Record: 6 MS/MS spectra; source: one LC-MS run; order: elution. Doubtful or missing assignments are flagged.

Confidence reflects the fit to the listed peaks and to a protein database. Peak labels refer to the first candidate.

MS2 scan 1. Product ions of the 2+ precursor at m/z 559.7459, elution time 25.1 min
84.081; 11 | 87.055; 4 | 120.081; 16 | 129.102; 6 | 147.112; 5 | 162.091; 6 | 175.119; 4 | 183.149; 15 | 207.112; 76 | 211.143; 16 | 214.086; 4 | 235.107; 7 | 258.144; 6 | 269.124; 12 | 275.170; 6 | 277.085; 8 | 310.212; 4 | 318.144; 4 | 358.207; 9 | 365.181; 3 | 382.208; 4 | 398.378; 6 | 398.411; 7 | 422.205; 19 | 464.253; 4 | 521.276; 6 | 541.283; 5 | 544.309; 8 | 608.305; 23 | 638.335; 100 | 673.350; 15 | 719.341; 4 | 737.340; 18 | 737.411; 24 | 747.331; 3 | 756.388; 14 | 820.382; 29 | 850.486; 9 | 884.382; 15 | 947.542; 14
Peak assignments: -
Peptide candidates: not identified
Some peaks fit a peptide that may have been co-isolated: GNPIVPHTAGR [z=2] - y1 175.119, b3 269.124, b4 382.208, y5 541.283, y6 638.335, y8 850.486, y9 947.542

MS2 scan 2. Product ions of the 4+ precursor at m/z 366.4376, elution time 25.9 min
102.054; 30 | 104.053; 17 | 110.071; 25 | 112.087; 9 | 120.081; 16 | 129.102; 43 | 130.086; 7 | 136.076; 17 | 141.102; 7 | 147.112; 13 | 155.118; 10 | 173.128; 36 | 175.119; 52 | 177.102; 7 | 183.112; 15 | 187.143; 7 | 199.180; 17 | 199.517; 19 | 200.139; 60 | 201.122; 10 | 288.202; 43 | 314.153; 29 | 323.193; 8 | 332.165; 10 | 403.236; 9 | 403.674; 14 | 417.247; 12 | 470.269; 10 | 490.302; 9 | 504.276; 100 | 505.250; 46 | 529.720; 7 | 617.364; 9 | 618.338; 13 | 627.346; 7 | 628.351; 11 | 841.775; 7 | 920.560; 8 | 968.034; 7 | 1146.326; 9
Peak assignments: -
Peptide candidates: no peptide assigned

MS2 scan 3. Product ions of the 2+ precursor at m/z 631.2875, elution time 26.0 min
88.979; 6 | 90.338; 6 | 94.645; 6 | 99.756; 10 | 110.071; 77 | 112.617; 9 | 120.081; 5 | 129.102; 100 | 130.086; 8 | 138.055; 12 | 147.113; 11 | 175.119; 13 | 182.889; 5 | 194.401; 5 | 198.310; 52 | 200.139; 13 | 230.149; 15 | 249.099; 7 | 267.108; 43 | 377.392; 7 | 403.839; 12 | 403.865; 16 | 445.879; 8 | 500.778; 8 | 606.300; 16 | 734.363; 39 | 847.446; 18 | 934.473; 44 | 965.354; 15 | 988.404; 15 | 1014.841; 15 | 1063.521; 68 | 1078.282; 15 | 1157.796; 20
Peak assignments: -
Peptide candidates: unknown
Some peaks fit a peptide that may have been co-isolated: AKESIQLSC(cam)AR [z=2] - y1 175.119, b2 200.139, y5 606.300, y6 734.363, y7 847.446, y8 934.473, y9 1063.521

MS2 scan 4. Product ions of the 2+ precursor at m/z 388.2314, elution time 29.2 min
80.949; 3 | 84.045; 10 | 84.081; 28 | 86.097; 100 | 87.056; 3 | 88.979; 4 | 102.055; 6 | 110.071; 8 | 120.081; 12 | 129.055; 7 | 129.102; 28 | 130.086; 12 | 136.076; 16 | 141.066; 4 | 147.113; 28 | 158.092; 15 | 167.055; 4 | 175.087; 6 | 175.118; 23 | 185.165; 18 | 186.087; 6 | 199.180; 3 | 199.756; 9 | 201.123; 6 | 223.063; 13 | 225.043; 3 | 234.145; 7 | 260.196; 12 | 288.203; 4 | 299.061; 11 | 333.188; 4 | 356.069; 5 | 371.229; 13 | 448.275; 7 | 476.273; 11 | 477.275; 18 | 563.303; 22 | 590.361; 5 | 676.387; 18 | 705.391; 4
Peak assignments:
m/z 147.113: y1 +K
m/z 234.145: y2 +S
m/z 448.275: y4 +TL
m/z 563.303: y5 +D
m/z 676.387: y6 +L
m/z 129.102: y1-H2O
m/z 130.086: y1-NH3
m/z 185.165: a2
m/z 201.123: internal LS
m/z 84.081: imm. K-NH3
m/z 86.097: imm. L/I
Peptide candidates:
1) VLDTLSK, 95%

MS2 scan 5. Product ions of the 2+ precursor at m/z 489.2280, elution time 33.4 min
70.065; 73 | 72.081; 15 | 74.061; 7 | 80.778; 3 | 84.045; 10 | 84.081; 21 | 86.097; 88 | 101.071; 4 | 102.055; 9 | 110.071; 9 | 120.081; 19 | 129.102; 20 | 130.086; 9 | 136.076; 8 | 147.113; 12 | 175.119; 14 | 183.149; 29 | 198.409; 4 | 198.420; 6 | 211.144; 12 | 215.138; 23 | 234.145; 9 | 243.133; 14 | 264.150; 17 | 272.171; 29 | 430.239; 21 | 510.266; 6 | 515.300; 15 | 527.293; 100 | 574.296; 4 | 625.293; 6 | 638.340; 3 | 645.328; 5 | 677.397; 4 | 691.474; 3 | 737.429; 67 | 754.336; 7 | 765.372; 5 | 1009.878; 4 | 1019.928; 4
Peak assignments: -
Peptide candidates: not identified

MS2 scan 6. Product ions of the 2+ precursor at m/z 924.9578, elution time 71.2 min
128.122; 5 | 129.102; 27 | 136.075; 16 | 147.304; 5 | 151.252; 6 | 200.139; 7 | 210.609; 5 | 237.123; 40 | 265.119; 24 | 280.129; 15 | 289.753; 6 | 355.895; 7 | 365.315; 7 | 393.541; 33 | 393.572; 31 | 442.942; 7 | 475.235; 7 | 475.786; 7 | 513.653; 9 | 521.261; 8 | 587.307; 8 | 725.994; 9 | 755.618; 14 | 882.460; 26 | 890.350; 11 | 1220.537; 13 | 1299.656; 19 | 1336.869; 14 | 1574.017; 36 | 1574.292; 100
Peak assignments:
m/z 521.261: y5
m/z 882.460: y8 +TFL
m/z 265.119: b2 +TY
m/z 129.102: y1-H2O
m/z 237.123: a2
m/z 136.075: imm. Y
Peptide candidates:
1) TYMNSGTLVTFLTTDGK, 60%
2) something unlisted, 40%

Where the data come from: The sample material stems from Schistosoma mansoni. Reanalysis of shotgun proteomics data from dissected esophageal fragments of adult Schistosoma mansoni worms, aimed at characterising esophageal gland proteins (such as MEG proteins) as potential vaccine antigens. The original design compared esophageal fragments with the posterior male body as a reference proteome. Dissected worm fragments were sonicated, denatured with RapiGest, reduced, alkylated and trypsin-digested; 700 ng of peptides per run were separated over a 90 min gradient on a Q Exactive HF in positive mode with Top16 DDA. Sample conditions: material: esophageal fragment of adult worm; time: adult, 45 days after mouse infection. Digestion: trypsin. The instrument in this experiment was Q Exactive HF.